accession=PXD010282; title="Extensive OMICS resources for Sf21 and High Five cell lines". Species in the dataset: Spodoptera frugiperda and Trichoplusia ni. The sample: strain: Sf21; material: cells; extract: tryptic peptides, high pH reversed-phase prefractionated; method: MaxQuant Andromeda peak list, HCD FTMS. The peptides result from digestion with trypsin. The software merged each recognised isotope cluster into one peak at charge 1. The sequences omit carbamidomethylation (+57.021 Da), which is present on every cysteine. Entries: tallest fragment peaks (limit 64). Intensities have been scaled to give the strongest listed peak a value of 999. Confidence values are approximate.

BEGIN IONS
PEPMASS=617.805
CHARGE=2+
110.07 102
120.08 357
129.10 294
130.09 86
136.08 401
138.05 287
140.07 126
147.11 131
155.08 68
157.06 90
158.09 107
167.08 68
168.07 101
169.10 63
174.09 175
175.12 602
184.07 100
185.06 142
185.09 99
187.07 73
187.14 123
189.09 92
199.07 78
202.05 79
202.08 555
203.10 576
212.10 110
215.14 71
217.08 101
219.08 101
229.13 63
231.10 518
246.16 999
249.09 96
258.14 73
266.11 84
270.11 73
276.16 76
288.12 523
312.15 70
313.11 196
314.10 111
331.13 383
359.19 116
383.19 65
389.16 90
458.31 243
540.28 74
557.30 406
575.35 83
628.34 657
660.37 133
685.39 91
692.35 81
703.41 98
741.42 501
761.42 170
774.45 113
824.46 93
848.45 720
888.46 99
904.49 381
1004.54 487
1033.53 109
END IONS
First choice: NSEYIAPVDAR
Conf.: secure
Other possibilities: none
Formula: C53H83N15O19
Calculated monoisotopic mass: 1233.5990 Da
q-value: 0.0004
Precursor neutral mass: 1233.595 Da
Termini: one end was not made by the enzyme
Order not shown by the fragments: N1-S2, P7-D9
Identified fragments: 175.12 [y_1] | 246.16 [y_2] | 557.30 [y_5] | 628.34 [y_6] | 741.42 [y_7] | 904.49 [y_8] | 1033.53 [y_9] | 202.08 [b_2] | 331.13 [b_3] | 158.09 [y_1-17] | 229.13 [y_2-17] | 540.28 [y_5-17] | 184.07 [b_2-18] | 185.06 [b_2-17] | 313.11 [b_3-18] | 314.10 [b_3-17] | 174.09 [a_2] | 169.10 [internal AP] | 187.07 [internal DA] | 189.09 [internal SE-28] | 199.07 [internal SE-18] | 217.08 [internal SE] | 312.15 [internal PVD] | 383.19 [internal APVD] | 136.08 [imm. Y]